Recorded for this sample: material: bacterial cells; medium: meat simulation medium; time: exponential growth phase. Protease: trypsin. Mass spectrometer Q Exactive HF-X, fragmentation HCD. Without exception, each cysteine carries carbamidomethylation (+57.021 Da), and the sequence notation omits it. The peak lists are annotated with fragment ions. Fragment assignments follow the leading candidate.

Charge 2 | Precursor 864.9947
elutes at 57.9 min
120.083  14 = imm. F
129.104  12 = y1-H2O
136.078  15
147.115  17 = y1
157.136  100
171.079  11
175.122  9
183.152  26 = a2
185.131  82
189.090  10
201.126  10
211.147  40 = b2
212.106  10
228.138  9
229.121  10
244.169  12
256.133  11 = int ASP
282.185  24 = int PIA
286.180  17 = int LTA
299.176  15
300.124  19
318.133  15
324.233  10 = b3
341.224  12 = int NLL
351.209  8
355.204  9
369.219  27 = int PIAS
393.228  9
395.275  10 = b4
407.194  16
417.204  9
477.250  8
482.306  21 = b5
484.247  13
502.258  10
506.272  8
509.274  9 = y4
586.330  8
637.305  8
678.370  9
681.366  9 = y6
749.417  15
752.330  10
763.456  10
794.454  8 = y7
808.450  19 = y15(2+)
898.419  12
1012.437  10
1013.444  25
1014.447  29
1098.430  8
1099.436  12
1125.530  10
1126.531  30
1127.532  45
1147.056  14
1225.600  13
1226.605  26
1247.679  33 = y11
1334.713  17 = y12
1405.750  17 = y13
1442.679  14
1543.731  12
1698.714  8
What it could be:
#1 IPIASPENLLTASQFK 0.99
Modified residues: none | Chemical formula: C79H129N19O24 | Calculated mass: 1727.9458 Da | Precursor error: +16.8 ppm | Intensity explained: 32% | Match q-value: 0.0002 | From protein: ABC transporter ATP-binding protein (CNY62_06685, A0A291BY22) | Neutral mass: 1727.975 Da